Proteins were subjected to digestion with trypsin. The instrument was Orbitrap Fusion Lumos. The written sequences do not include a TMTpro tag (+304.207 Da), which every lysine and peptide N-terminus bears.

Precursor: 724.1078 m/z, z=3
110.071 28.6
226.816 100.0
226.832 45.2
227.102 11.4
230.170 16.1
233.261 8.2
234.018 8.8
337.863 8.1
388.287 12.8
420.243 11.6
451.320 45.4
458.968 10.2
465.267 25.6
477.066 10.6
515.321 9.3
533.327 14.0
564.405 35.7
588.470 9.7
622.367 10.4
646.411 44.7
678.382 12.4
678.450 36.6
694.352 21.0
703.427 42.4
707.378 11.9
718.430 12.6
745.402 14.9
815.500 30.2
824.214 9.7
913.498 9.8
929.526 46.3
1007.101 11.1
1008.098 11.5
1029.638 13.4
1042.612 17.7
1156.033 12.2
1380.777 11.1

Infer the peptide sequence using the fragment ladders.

Since the precursor at m/z 724.1078 has charge 3+, its neutral mass is 2169.302 Da.

Stepping through the y ions from the C-terminus, beginning from water plus a proton (19.018):
y1 451.320: +432.302 = K(+304.21)
y2 564.405: +113.085 = L/I
y3 678.450: +114.045 = N
y4 815.500: +137.050 = H
y6 1029.638: +214.138 = possibly L/I + T
Last y ion to MH+: 1140.67 = a gap of unknown composition

b ladder from the N-terminus, baseline proton = 1.007:
b1 420.243: +419.236 = D with the terminal +304.21
b2 533.327: +113.084 = L/I
b3 646.411: +113.084 = L/I
b4 703.427: +57.016 = G
b6 929.526: +226.099 = possibly E + P
b7 1042.612: +113.086 = L/I

Between the cleavages of b 1042.612 and y 1029.638, by the precursor mass: 99.07 = V

From these steps alone: DLLG<gap 226.099>LV<gap 214.138>HNLK. Leu and Ile weigh the same, so both are written L.

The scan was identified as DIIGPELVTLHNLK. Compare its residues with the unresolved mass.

The gap of 226.099 is PE, calculated 226.095.
The gap of 214.138 is TL, calculated 214.132.
Total: 2169.302 Da calculated, 2169.302 Da from the precursor.

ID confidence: near certain
Matched peaks:
immonium H	110.071
int PE	227.102
b1	420.243
y1	451.320
y6++	515.321
b2	533.327
y2	564.405
b3	646.411
y3	678.450
b4	703.427
precursor-NH3+++	718.430
y4	815.500
b6	929.526
y6	1029.638
b7	1042.612